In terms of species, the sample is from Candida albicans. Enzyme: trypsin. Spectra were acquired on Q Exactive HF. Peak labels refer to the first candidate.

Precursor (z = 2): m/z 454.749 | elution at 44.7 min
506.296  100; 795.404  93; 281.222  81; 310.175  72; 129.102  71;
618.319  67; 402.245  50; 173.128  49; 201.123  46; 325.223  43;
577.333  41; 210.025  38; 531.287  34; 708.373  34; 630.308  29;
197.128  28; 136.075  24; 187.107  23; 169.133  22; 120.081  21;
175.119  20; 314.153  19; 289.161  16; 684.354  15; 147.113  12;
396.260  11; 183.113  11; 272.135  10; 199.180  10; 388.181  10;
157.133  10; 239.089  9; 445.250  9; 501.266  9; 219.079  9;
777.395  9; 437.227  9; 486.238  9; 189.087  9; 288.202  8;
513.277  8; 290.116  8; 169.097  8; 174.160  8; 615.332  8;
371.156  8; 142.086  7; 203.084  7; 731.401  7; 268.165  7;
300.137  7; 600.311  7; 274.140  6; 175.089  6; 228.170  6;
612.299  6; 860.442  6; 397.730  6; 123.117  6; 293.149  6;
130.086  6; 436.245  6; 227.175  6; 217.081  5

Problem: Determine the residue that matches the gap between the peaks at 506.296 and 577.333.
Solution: Delta = 71.037; match: alanine (A) (residue mass 71.037).

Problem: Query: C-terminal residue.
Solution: It is tyrosine (Y).

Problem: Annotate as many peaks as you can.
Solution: 310.175 y2 | 506.296 y4 | 577.333 y5 | 708.373 y6 | 795.404 y7 | 201.123 b2 | 293.149 y2-17 | 777.395 y7-18 | 183.113 b2-18 | 314.153 b3-18 | 173.128 a2 | 268.165 int(APV) | 290.116 int(SMA) | 300.137 int(MAP) | 325.223 int(PVK) | 396.260 int(APVK) | 136.075 imm(Y)

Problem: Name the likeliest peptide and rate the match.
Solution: ISMAPVKY (prob. 99%)

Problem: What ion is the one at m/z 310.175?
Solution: Identity of m/z 310.175: y2 - the last 2 residues (KY), charge 1+.